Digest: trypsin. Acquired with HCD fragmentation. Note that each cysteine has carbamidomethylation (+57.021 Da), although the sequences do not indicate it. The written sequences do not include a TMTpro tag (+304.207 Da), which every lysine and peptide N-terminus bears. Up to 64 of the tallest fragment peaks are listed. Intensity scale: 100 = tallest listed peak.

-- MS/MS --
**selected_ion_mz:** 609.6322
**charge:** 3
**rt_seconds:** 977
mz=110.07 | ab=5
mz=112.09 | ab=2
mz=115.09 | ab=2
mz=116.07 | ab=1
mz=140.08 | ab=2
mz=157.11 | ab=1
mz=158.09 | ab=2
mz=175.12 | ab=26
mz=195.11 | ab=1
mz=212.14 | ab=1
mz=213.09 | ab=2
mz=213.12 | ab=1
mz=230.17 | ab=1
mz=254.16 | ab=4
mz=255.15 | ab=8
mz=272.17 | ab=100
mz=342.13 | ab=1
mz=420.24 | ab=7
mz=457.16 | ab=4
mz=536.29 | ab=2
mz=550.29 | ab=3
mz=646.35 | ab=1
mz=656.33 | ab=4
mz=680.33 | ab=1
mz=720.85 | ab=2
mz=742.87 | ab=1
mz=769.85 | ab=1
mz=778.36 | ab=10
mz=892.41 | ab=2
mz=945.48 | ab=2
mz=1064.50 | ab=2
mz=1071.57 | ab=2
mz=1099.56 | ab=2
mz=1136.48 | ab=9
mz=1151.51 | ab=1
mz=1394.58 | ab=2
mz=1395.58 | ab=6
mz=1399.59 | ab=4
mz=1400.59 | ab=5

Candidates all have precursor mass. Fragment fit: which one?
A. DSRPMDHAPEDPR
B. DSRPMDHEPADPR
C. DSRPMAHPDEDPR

The peptide is DSRPMAHPDEDPR (C). The matched b and y ions number 6 for A, 5 for B and 8 for C.

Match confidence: 0.99
Fragment annotation: 110.07 H immonium | 112.09 R-NH3 immonium | 157.11 y1-H2O | 158.09 y1-NH3 | 175.12 y1 | 213.09 internal PD | 254.16 y2-H2O | 255.15 y2-NH3 | 272.17 y2 | 342.13 internal PDE | 420.24 b1 | 457.16 internal PDED | 550.29 b7++ | 646.35 b3-NH3 | 656.33 b9++ | 720.85 b10++ | 769.85 b11-NH3++ | 778.36 b11++ | 945.48 b6-NH3 | 1071.57 a7 | 1099.56 b7